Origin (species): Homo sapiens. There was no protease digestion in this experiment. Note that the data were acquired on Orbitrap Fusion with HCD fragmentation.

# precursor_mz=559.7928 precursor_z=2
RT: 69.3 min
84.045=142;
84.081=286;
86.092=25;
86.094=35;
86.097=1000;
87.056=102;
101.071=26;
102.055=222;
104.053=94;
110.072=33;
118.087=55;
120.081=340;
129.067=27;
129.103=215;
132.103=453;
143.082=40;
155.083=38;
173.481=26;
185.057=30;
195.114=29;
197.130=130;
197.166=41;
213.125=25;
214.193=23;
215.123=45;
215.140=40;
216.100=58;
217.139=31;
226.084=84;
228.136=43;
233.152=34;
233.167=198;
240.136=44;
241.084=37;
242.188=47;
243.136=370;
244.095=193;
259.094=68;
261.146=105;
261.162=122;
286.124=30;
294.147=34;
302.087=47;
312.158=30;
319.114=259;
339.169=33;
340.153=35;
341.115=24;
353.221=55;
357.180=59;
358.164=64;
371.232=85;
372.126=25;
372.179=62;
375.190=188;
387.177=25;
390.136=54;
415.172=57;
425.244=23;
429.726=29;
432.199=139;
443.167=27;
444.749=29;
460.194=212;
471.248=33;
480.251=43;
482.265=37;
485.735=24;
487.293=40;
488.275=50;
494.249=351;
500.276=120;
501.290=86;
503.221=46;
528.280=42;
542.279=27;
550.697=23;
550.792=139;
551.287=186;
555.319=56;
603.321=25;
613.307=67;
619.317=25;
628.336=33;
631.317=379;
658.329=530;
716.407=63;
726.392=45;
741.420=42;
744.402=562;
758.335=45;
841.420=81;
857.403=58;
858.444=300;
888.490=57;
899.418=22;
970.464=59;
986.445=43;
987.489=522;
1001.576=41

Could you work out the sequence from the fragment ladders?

The neutral mass calculated from the precursor m/z 559.7928 and charge 2+ is 1117.571 Da.

y series | from C-terminus | start H2O + H+ (19.018):
y1 132.103: +113.085 = L/I
y2 261.146: +129.043 = E
y3 375.190: +114.044 = N
y4 488.275: +113.085 = L/I
y5 619.317: +131.042 = M
Subtracting the last y ion from MH+: 499.26 = a gap (residues unknown)

b series from the N-terminal end, starting value H+ (1.007):
b2 242.188: +241.181 = possibly K + L/I (order not shown)
b3 371.232: +129.044 = E
b4 500.276: +129.044 = E
b5 631.317: +131.041 = M
b6 744.402: +113.085 = L/I
b7 858.444: +114.042 = N
b8 987.489: +129.045 = E
What is left from the last b ion to MH+ less water: 113.08 = L/I

Combined: [241.181]EEMLNEL. These steps give only the mass of each gap. Leu and Ile weigh the same, so both are written L.

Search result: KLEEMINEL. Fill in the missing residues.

- KL: calculated 241.179, observed 241.181
Calculated mass 1117.569 Da; observed 1117.571 Da.

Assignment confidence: near certain
Fragment ions: immonium L/I 86.097 | b6 744.402 | b8 987.489 | y1 132.103 | b5 631.317 | y2-H2O 243.136 | b8(2+) 494.249 | b7 858.444 | immonium K-NH3 84.081 | immonium E 102.055 | int NE 244.095 | y3 375.190 | precursor-NH3(2+) 551.287 | immonium E-H2O 84.045 | precursor-H2O(2+) 550.792 | b4 500.276 | y2 261.146 | immonium N 87.056 | immonium M 104.053 | b3 371.232 | int NE-H2O 226.084 | b7-NH3 841.420 | int EE 259.094 | b5-H2O 613.307 | y3-NH3 358.164 | a6 716.407 | int LEE 372.179 | b8-NH3 970.464 | y3-H2O 357.180 | int NE-CO 216.100 | b3-H2O 353.221 | int EEM 390.136 | y4 488.275 | b2 242.188 | int LEEM 503.221 | b6-H2O 726.392 | int IN 228.136 | int EE-H2O 241.084 | b4-H2O 482.265 | y4-NH3 471.248 | b7(2+) 429.726 | int EEM-H2O 372.126 | a5 603.321 | y5 619.317 | b8-NH3(2+) 485.735 | a2 214.193